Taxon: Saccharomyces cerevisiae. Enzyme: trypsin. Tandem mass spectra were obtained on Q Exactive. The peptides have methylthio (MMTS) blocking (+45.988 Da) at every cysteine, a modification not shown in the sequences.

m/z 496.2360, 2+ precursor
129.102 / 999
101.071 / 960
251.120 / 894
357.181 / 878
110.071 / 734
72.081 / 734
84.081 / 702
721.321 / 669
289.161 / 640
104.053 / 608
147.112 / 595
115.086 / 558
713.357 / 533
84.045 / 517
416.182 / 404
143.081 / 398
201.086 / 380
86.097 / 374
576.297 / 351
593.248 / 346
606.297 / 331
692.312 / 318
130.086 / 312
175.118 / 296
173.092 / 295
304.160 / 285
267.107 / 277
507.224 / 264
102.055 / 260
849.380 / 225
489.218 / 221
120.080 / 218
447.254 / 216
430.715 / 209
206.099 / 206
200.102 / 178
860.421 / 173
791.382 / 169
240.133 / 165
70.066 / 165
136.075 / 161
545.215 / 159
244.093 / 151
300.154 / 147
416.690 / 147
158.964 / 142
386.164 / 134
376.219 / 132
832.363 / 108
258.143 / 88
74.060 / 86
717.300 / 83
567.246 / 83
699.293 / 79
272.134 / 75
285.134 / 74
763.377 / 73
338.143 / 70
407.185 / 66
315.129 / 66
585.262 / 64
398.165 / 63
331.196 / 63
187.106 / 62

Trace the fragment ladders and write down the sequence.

The precursor m/z of 496.2360 at charge 2+ translates to a neutral mass of 990.457 Da.

In the y series, reading runs from the C-terminus and begins at water plus a proton (19.018):
y1 147.112: +128.094 = K
y3 376.219: +229.107 = tentatively Q + T, order unknown
y4 447.254: +71.035 = A
y5 576.297: +129.043 = E
y6 713.357: +137.060 = H
y7 860.421: +147.064 = F
Beyond the last y ion, up to the whole peptide (MH+): 131.04 = M

b ions in order from the N-terminus, measured from a proton (1.007):
b ion 545.215: +544.208 = a gap that this step does not resolve
b ion 717.300: +172.085 = tentatively A + T, order unknown
Step from the final b ion to the whole peptide (MH+ - H2O): 256.15 = tentatively K + Q, order unknown

Joining the ladders at b 717.300 and y 376.219: 101.05 = T
Joining the ladders at b 717.300 and y 147.112: 128.06 = Q

Match: MFHEATQK, calculated mass 990.459 Da.

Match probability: 99%
Ions assigned: immonium T (74.060), immonium E-H2O (84.045), immonium K-NH3 (84.081), immonium Q (101.071), immonium E (102.055), immonium M (104.053), immonium H (110.071), immonium F (120.080), y1-H2O (129.102), y1-NH3 (130.086), y1 (147.112), a2 (251.120), y2-NH3 (258.143), int(HEA) (338.143), y6^2 (357.181), y3 (376.219), b3-H2O (398.165), y7^2 (430.715), y4 (447.254), b4 (545.215), y5 (576.297), b6-H2O (699.293), y6 (713.357), b6 (717.300), y7 (860.421)